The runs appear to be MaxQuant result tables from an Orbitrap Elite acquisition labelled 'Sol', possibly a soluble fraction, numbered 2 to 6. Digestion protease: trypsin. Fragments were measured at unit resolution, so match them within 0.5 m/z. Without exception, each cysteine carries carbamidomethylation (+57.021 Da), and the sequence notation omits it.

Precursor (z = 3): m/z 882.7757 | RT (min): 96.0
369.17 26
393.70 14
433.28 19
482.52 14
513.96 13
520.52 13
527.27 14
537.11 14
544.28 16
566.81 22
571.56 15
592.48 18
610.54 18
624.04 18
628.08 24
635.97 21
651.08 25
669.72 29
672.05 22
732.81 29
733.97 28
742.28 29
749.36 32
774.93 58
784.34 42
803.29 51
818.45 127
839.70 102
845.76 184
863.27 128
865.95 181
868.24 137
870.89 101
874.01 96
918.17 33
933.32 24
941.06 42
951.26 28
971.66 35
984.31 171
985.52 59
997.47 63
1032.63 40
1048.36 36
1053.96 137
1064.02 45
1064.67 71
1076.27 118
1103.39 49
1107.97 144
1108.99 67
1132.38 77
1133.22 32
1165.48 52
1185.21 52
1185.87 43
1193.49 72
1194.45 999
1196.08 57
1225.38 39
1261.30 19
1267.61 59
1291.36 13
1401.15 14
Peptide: LFGDSCSVTLSSFLTPERLPYEK, 0.99
Modifications: only the fixed ones
Elemental formula: C119H184N28O38S
Monoisotopic mass: 2645.3047 Da
Error: +0.2 ppm
Backbone bonds with an ion: 5 of 22
Neutral mass: 2645.305 Da
Stretches of unproven order: L1-F2, G3-D4, S7-L14, T15-K23
Peak identities:
y(9)++: 566.81
y(17)++: 984.31
y(18)++: 1064.02
y(19)++: 1107.97
y(21)++: 1193.49